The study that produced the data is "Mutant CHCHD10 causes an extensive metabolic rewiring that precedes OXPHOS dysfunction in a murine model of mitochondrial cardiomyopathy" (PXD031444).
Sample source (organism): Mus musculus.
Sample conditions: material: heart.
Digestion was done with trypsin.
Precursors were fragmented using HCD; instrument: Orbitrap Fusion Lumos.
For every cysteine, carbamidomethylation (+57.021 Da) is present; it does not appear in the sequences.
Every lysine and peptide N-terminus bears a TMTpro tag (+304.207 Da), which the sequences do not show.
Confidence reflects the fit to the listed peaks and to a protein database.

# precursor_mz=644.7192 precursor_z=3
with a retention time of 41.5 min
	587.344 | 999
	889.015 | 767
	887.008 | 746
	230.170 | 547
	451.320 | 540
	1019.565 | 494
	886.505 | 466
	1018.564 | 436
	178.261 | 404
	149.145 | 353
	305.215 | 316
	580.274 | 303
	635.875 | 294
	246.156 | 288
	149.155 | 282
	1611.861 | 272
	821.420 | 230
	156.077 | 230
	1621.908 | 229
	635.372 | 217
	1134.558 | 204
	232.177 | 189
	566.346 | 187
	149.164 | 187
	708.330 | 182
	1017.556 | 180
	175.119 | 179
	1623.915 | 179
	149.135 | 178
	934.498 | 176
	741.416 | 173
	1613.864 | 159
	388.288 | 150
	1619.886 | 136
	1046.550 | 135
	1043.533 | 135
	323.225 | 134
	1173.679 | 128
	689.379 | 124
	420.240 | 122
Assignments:
305.215: intact tag
451.320: y1
566.346: y2
580.274: b2
708.330: b3
741.416: b7(2+)
821.420: b4
934.498: b5
Candidate peptides:
1) CDQLIKN(+0.98)K, 98%
Modified residues: deamidation on N7; Molecular formula: C66[13C]21H149N15[15N]6O24S; Precursor error: +1.3 ppm; Share of listed intensity explained: 18%; Cleavages seen: 6 of 7; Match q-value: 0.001; Residues whose order the peaks leave open: C1-D2